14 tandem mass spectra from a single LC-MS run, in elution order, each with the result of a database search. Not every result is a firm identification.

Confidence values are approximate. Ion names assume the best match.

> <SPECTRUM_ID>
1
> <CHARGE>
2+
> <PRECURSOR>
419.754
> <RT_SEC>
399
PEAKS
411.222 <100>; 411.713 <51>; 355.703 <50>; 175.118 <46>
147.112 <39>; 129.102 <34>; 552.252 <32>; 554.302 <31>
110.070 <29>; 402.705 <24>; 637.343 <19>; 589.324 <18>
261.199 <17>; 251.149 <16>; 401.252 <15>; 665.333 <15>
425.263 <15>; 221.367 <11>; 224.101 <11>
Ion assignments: none
Sequence: unassigned

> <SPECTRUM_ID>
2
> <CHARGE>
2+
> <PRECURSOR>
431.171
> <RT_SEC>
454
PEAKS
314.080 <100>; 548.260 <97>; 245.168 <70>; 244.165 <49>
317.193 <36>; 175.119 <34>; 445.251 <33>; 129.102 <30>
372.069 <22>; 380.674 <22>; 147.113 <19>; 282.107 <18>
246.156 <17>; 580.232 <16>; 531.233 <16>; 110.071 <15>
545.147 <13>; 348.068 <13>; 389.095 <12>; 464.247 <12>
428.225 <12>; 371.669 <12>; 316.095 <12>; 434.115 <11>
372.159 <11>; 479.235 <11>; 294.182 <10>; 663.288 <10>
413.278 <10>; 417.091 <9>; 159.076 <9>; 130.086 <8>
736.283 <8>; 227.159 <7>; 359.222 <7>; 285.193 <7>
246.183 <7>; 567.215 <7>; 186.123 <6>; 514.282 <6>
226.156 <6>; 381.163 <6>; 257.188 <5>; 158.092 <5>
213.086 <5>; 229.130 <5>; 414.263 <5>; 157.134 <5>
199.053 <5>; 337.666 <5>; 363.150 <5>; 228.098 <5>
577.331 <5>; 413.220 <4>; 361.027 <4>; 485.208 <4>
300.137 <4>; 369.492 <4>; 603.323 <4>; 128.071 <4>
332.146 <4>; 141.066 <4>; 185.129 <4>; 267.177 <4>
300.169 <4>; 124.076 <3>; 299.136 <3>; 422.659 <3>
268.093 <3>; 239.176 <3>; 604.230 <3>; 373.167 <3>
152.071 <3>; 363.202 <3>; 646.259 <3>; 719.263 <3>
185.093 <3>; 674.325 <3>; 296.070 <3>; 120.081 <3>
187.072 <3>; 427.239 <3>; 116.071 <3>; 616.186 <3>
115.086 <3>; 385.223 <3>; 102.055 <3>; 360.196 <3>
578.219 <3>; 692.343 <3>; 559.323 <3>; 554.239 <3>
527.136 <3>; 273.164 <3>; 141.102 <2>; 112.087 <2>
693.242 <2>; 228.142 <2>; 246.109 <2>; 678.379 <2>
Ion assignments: none
Sequence: no peptide assigned

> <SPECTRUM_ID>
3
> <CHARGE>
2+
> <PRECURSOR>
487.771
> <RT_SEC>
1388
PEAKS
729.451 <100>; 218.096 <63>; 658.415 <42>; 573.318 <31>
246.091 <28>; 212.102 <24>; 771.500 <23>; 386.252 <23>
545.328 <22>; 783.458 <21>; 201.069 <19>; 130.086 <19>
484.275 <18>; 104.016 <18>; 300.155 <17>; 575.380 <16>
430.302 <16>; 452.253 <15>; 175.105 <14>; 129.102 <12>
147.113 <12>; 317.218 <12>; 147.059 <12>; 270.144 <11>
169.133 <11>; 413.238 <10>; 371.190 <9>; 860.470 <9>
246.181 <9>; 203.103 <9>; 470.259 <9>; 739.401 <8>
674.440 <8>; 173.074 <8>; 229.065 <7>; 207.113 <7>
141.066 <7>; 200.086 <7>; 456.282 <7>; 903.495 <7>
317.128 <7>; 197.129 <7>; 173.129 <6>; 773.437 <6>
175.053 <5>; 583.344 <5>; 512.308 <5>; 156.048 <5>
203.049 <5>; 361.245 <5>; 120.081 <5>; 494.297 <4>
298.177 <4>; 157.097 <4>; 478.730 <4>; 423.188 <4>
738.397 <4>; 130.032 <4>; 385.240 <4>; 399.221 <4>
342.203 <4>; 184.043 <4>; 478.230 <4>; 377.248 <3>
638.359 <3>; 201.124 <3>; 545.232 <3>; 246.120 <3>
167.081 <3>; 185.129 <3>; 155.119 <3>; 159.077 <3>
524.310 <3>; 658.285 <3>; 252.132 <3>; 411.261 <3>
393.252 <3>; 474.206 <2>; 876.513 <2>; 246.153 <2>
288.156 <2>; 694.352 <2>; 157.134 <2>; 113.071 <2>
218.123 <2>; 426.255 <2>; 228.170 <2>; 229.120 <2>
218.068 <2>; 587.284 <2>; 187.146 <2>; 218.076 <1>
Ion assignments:
- y1, 147.113
- y6, 729.451
- b2, 246.091
- b4, 474.206
- b5, 587.284
- y1-H2O, 129.102
- y1-NH3, 130.086
- b2-NH3, 229.065
- a2, 218.096
- LDL internal, 342.203
- DLLQ internal, 470.259
Sequence: MNLDLLQK
Confidence: doubtful
Apparently also in the isolation window: TTPVTITLK (2+), giving b2 203.103, b3 300.155, y3 361.245, b4 399.221, y5 575.380, y6 674.440, y7 771.500

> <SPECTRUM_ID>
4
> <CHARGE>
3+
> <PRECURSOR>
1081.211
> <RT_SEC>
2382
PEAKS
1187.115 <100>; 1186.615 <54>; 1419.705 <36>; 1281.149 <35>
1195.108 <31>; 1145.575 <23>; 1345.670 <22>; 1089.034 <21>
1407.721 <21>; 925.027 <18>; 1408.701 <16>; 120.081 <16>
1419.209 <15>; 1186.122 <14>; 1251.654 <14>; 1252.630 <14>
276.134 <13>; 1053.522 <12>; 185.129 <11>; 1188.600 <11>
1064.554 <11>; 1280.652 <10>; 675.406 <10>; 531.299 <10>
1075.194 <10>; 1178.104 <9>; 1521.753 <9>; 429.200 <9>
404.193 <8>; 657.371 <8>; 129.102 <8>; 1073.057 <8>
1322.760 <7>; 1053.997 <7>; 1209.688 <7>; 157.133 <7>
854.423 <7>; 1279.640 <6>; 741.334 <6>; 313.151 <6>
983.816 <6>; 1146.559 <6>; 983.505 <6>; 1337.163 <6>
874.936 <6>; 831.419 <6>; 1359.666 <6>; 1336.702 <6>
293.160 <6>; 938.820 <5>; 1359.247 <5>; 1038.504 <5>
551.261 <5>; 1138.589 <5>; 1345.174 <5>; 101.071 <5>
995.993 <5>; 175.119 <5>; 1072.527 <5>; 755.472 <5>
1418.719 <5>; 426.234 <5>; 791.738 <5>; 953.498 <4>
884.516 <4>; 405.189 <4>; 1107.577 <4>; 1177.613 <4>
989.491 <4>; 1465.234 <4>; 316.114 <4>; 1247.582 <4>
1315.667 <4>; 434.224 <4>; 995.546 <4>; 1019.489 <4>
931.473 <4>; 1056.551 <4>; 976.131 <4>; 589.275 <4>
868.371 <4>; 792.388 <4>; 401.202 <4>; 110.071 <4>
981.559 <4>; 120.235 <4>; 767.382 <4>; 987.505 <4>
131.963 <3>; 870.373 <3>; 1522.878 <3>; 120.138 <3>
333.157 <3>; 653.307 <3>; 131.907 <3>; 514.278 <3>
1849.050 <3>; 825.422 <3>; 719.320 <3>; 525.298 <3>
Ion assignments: none
Sequence: unidentified
Several fragments fit a peptide of similar m/z: AGFQFEGMPFPEQLKKVQAAMAEGDERAR (3+), giving y1 175.119, b3 276.134, b4 404.193, y4 531.299, b5 551.261, b8 868.371

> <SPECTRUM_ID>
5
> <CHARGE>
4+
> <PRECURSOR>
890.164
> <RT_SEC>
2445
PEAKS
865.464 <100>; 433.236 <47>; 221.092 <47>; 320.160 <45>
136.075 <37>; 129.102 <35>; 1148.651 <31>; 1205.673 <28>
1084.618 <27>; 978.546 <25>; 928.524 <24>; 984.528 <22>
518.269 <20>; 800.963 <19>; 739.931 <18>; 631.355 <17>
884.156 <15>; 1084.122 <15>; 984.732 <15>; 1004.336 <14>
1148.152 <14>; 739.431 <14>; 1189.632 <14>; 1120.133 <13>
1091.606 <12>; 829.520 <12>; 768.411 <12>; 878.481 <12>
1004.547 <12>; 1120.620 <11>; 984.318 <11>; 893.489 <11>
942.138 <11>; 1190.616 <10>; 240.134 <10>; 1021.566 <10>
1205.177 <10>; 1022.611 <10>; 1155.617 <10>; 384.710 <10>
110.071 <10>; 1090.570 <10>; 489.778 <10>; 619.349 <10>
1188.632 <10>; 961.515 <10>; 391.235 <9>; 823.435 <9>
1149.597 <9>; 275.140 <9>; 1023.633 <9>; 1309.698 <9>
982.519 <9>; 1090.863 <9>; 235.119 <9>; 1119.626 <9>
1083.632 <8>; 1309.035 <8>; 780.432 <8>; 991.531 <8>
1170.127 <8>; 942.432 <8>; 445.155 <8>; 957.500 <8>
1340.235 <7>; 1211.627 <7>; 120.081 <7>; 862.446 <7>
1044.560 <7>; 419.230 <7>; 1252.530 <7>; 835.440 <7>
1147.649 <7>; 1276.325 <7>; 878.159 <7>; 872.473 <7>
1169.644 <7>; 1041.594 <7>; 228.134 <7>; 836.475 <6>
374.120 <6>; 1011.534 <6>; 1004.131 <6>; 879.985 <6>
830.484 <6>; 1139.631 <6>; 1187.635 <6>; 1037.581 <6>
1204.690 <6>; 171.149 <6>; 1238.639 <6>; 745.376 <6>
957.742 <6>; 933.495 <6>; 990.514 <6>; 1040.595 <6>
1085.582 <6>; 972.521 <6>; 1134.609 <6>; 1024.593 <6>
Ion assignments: none
Sequence: not identified

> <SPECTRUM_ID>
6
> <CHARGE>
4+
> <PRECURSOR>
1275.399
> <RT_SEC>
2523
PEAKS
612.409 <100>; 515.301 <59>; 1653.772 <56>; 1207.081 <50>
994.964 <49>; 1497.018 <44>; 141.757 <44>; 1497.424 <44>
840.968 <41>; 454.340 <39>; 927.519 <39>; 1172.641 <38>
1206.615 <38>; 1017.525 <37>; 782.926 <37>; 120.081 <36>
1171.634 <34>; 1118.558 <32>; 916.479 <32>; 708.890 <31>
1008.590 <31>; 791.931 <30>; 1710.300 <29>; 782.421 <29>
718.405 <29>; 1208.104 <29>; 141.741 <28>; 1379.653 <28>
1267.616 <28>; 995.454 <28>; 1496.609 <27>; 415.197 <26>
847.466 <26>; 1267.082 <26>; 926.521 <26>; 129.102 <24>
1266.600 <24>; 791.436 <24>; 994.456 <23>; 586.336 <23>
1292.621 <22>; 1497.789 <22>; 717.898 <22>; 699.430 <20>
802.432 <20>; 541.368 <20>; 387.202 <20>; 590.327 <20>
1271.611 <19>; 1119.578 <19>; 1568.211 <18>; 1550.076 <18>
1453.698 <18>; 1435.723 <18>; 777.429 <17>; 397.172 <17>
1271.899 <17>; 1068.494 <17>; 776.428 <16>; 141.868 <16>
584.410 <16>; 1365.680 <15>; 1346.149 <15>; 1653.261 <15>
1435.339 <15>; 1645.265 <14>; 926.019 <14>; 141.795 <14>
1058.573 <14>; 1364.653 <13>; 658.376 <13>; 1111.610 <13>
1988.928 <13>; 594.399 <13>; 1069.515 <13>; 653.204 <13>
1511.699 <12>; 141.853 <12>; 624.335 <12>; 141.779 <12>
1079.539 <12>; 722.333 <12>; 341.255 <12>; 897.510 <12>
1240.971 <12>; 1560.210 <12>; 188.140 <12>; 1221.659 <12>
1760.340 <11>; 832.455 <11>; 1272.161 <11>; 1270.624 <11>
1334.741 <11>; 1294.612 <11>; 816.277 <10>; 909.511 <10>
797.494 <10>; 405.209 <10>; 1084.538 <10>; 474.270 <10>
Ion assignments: none
Sequence: no reliable match

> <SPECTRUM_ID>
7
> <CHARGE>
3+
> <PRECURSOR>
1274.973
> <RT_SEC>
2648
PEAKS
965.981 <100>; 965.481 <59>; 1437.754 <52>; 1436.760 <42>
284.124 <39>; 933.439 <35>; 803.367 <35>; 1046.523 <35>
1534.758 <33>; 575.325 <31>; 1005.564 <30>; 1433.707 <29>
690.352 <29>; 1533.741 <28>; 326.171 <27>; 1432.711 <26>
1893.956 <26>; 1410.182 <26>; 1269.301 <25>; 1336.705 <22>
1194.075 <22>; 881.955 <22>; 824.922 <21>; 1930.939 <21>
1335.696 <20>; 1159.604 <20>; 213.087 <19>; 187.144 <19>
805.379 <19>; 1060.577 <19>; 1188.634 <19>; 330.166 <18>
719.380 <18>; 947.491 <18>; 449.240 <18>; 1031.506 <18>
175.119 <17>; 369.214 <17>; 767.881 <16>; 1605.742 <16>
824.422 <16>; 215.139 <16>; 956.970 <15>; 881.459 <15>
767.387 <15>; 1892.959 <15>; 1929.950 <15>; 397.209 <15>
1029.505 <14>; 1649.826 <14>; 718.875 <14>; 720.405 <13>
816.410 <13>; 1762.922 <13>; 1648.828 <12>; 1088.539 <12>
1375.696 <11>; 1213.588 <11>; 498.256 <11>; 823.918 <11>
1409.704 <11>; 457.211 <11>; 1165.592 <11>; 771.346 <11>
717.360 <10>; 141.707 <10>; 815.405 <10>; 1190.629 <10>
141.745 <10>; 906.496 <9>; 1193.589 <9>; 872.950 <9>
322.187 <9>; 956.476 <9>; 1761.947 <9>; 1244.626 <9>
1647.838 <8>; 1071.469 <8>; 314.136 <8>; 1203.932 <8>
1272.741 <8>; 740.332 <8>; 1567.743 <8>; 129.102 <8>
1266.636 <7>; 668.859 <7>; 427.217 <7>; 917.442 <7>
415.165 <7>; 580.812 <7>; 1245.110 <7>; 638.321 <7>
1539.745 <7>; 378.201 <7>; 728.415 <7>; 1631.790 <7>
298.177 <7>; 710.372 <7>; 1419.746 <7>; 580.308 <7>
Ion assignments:
- y1, 175.119
- y6, 575.325
- y7, 690.352
- y8, 805.379
- y9, 933.439
- y10, 1046.523
- y11, 1159.604
- y11++, 580.308
- y13, 1375.696
- y14, 1432.711
- y15, 1533.741
- y15++, 767.387
- y16++, 823.918
- y19, 1929.950
- y19++, 965.481
- y23++, 1193.589
- b2, 215.139
- b3, 330.166
- b8, 947.491
- b9, 1060.577
- b10, 1188.634
- b11, 1335.696
- b12, 1436.760
- b12++, 718.875
- b14, 1648.828
- b14++, 824.922
- b15++, 881.459
- b16, 1892.959
- b19++, 1088.539
- y10-NH3, 1029.505
- y16-NH3++, 815.405
- y19-H2O++, 956.476
- y19-NH3++, 956.970
- b12-NH3, 1419.746
- b12-NH3++, 710.372
- b14-NH3, 1631.790
- b14-NH3++, 816.410
- b15-NH3++, 872.950
- a2, 187.144
- PD internal, 213.087
- PAD internal, 284.124
- TPD internal, 314.136
- PDL internal, 326.171
- PADI internal, 397.209
- MPAD internal, 415.165
- TPDL internal, 427.217
- PDLM internal, 457.211
- PADIT internal, 498.256
- y11++ isotope, 580.812
- b12++ isotope, 719.380
- y16++ isotope, 824.422
- b15++ isotope, 881.955
- y19++ isotope, 965.981
- b11 isotope, 1336.705
- y14 isotope, 1433.707
- b12 isotope, 1437.754
- b14 isotope, 1649.826
- b16 isotope, 1893.956
- y19 isotope, 1930.939
Sequence: TLDLSFNRIQFTPDLMPADITGTDIIQDDSAGGKR selected as M+1
Confidence: fairly confident
Mods: none; Backbone bonds with an ion: 21 of 34; Order not fixed by the main ion series: T1-L2, L4-R8, P13-D14, P17-D19, T23-D24, S30-K34

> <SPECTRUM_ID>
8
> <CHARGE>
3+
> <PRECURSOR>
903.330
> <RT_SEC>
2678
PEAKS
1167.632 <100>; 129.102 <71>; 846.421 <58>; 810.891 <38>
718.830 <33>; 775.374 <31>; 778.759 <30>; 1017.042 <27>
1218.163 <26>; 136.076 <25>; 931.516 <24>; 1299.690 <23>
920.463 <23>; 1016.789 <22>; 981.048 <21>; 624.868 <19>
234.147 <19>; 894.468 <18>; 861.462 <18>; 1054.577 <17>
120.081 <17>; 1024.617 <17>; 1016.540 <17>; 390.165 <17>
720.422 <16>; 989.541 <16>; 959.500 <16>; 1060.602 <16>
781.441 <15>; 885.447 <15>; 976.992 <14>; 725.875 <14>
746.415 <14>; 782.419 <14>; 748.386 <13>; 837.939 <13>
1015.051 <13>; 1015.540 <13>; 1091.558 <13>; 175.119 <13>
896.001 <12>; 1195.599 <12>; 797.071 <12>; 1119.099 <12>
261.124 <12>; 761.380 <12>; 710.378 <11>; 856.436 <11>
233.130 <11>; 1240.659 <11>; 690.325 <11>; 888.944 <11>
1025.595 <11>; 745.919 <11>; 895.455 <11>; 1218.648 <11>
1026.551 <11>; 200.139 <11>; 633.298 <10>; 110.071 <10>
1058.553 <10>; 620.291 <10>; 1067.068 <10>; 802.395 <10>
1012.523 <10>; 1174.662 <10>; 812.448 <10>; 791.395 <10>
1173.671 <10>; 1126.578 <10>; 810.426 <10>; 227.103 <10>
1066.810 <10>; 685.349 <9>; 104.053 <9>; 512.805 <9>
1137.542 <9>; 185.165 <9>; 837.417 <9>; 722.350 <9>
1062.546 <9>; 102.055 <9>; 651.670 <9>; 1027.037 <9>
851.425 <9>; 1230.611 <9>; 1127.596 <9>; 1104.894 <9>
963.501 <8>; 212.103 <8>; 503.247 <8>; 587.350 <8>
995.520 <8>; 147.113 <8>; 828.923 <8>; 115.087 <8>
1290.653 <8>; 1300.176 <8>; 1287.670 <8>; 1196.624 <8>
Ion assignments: none
Sequence: unidentified

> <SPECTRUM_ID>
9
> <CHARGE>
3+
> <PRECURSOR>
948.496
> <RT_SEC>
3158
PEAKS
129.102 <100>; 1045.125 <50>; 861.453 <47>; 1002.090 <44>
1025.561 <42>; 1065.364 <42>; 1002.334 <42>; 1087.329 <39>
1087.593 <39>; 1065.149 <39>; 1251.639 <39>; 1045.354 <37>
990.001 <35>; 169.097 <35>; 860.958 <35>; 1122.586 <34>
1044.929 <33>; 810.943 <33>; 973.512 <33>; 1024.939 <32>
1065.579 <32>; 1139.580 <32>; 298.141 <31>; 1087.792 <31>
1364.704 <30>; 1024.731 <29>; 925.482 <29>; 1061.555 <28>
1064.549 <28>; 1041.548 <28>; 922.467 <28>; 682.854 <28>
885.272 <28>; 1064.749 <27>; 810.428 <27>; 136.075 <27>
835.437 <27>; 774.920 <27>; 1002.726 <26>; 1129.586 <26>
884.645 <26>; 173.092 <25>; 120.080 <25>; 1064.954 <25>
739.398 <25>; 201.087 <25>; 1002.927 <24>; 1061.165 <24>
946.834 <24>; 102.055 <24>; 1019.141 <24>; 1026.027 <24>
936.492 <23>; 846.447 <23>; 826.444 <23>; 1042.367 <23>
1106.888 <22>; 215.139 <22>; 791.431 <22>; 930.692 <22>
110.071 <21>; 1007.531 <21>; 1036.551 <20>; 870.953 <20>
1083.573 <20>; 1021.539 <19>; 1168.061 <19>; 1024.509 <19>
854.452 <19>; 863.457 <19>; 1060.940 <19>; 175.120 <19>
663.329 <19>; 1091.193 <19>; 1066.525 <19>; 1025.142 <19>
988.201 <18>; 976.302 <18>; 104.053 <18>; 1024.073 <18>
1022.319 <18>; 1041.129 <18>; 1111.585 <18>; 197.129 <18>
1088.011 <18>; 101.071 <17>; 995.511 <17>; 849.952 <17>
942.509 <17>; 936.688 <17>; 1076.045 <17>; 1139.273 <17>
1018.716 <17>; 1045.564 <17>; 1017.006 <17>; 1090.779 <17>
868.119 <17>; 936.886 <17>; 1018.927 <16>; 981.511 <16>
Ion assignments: none
Sequence: unknown

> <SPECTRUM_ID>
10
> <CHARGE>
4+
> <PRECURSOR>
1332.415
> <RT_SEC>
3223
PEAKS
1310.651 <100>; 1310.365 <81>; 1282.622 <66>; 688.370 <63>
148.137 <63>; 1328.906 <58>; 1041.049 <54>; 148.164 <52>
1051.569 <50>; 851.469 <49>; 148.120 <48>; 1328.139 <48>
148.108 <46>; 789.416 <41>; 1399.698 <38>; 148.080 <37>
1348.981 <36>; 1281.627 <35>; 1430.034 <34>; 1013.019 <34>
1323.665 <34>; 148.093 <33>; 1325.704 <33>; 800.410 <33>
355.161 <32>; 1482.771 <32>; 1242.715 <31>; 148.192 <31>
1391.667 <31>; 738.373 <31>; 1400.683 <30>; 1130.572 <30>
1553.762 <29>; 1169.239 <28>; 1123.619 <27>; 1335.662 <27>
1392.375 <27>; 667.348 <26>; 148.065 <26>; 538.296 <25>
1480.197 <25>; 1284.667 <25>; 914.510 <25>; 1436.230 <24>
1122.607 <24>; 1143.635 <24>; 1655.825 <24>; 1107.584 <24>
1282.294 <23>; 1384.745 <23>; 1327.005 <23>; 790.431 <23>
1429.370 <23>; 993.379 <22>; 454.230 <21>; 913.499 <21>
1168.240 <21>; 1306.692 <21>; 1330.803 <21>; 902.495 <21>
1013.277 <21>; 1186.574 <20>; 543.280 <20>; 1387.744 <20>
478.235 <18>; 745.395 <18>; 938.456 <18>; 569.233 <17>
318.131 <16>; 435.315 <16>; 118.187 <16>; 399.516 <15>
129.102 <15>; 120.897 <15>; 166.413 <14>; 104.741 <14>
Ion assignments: none
Sequence: none found

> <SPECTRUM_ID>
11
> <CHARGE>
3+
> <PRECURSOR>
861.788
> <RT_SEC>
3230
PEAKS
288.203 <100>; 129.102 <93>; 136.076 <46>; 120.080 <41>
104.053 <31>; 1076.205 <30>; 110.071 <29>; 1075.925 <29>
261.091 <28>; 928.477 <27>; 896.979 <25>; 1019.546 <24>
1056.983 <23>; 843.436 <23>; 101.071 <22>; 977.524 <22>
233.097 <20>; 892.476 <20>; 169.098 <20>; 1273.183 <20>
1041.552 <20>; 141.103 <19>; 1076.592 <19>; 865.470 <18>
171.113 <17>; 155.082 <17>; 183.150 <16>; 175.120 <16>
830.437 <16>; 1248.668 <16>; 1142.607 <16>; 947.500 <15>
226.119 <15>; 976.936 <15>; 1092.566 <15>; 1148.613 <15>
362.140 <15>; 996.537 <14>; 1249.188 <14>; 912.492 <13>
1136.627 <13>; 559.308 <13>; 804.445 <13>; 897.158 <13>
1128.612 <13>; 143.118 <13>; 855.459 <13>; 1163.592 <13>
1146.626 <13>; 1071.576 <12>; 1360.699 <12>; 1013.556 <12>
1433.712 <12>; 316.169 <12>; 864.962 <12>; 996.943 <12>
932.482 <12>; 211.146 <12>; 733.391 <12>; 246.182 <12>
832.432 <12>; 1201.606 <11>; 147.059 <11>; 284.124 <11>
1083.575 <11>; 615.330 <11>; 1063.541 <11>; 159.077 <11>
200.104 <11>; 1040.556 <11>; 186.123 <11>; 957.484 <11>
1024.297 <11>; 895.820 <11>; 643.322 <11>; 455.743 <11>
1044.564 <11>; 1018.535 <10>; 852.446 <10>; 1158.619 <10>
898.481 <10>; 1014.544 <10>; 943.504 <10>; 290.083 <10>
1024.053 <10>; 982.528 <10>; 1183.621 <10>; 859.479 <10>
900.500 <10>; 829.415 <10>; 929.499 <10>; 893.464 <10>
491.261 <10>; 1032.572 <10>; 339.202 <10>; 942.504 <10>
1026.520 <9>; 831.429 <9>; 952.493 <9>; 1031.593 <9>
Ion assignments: none
Sequence: no reliable match

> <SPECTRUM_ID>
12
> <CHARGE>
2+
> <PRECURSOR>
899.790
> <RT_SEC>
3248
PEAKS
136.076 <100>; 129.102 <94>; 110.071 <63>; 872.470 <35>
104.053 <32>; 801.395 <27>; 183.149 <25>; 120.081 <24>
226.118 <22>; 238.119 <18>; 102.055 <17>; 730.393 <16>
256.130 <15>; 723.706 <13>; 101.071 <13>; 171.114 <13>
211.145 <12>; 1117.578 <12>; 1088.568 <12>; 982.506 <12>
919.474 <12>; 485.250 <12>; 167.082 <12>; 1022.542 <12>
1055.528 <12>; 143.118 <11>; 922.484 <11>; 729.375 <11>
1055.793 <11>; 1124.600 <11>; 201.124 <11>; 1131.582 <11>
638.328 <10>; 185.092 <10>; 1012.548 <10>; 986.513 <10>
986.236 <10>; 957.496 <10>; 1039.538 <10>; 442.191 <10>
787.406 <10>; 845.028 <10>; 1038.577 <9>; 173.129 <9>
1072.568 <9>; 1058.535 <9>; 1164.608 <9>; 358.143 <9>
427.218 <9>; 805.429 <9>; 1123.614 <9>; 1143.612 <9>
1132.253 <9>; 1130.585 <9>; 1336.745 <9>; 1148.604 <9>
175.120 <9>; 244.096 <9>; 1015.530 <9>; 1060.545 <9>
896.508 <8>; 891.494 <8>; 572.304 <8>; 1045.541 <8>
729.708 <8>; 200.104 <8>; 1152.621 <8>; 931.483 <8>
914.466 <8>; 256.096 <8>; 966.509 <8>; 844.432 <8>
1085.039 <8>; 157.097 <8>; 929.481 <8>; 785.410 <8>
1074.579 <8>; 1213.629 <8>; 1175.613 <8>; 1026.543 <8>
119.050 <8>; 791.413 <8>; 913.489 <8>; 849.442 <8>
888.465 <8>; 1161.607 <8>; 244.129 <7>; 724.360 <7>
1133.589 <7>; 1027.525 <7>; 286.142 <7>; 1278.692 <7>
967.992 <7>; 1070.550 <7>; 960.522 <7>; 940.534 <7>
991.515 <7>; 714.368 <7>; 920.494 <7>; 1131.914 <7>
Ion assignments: none
Sequence: unidentified

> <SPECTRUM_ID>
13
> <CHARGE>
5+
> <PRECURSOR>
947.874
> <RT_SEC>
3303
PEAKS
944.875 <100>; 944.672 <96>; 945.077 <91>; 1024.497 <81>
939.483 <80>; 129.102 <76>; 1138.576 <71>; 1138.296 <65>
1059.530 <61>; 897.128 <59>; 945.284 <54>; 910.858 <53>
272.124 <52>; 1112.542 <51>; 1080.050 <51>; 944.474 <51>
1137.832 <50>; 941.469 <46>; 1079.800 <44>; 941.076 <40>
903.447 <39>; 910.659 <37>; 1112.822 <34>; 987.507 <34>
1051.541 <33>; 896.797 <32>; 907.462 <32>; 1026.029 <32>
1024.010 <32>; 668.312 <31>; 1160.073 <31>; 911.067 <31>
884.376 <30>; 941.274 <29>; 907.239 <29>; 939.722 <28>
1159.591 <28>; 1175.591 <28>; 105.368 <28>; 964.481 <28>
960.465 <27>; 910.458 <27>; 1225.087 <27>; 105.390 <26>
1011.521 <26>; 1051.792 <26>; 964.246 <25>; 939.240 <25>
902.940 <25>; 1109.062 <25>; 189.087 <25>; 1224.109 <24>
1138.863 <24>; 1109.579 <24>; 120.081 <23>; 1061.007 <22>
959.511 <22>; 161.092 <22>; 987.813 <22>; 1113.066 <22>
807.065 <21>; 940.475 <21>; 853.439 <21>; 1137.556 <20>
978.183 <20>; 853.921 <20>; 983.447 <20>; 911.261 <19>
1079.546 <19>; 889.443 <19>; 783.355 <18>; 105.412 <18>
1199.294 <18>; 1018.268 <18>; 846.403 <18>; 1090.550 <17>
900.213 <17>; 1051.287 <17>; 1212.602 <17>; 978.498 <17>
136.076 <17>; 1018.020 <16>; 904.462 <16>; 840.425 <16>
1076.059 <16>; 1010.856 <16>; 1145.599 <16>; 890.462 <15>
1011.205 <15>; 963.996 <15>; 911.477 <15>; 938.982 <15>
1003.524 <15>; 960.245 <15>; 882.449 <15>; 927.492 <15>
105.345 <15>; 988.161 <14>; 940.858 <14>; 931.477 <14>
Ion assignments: none
Sequence: no reliable match

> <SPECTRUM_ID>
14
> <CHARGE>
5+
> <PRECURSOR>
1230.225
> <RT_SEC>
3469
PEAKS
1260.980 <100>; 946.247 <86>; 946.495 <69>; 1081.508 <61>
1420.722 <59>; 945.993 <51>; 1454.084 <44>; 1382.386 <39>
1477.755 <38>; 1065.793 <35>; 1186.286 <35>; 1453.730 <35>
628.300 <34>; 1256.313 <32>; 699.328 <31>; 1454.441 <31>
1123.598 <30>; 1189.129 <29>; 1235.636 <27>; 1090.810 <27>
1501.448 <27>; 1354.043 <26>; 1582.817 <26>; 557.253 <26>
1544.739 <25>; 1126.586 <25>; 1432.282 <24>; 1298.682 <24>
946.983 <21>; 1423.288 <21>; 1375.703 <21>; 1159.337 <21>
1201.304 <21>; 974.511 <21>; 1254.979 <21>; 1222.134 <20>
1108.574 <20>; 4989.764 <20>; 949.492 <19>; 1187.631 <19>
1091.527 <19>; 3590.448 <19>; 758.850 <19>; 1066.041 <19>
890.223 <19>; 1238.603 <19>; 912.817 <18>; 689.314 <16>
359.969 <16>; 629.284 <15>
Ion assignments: none
Sequence: not identified

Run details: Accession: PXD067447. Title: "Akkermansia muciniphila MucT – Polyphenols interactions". The biological source of the sample is Akkermansia muciniphila ATCC BAA-835. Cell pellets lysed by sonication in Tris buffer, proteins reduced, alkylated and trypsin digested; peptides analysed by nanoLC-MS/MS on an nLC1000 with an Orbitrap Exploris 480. Experimental condition: strain: MucT (ATCC BAA-835); material: cells; medium: basal medium; treatment: vehicle control; time: 21 h. Proteins were digested with trypsin. The peptide ions were fragmented by HCD; the mass spectrometer was Orbitrap Exploris 480.